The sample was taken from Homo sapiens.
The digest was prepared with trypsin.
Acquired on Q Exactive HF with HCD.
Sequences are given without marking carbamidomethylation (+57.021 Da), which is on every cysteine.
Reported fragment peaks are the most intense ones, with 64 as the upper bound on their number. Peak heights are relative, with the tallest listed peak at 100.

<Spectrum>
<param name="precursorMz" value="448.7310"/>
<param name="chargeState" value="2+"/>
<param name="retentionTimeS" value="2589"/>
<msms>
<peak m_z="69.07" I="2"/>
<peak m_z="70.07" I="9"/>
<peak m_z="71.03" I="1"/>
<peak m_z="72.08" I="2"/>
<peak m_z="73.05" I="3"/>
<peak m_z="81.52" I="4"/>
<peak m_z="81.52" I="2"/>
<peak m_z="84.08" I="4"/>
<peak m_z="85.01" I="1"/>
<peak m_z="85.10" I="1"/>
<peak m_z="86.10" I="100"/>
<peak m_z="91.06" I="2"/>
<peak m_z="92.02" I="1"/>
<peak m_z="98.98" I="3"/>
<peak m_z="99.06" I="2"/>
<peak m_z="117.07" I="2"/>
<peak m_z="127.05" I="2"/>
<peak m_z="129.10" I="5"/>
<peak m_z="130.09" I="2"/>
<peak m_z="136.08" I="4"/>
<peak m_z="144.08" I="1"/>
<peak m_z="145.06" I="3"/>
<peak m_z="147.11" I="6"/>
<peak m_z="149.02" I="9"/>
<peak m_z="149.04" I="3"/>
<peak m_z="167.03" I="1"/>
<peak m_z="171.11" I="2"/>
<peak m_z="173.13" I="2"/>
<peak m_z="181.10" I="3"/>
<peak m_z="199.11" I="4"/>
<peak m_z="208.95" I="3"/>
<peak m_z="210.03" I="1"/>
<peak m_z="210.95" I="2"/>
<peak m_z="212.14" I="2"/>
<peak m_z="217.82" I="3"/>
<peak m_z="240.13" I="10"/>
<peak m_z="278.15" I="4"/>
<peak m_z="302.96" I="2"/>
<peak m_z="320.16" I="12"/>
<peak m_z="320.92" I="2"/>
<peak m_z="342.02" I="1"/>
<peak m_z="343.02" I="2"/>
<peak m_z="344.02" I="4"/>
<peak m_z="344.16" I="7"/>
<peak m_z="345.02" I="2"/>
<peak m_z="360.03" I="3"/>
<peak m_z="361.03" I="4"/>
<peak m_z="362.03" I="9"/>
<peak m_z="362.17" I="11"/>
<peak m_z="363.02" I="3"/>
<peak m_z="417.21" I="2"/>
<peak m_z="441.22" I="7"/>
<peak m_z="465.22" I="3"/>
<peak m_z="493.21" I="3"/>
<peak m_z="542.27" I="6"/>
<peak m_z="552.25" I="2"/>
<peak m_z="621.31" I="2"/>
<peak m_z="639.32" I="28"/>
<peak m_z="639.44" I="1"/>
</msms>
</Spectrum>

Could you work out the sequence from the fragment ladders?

The precursor at m/z 448.7310 with charge 2+ has a neutral mass of 895.447 Da.

y series, C-terminal residue first, counted from water plus a proton (19.018):
y1 147.11: +128.09 = K
y2 278.15: +131.04 = M
y3 441.22: +163.07 = Y
y4 542.27: +101.05 = T
y5 639.32: +97.05 = P
Last y -> MH+ (whole peptide): 257.13 = a gap, perhaps A + W, or E + K, or R + T

Sequence with mass gaps: (257.13 Da)PTYMK.

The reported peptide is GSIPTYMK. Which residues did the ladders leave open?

257.13 = GSI (calculated 257.138)
Total: 895.447 Da calculated, 895.447 Da from the precursor.

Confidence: 99%
Labelled peaks: 70.07: P immonium, 84.08: K-17 immonium, 86.10: L/I immonium, 117.07: a(2), 127.05: b(2)-18, 129.10: y(1)-18, 130.09: y(1)-17, 136.08: Y immonium, 145.06: b(2), 147.11: y(1), 171.11: internal PT-28, 181.10: internal PT-18, 199.11: internal PT, 240.13: b(3)-18, 278.15: y(2), 320.16: y(5)^2, 344.16: internal PTY-18, 362.17: internal PTY, 441.22: y(3), 493.21: internal PTYM, 542.27: y(4), 621.31: y(5)-18, 639.32: y(5)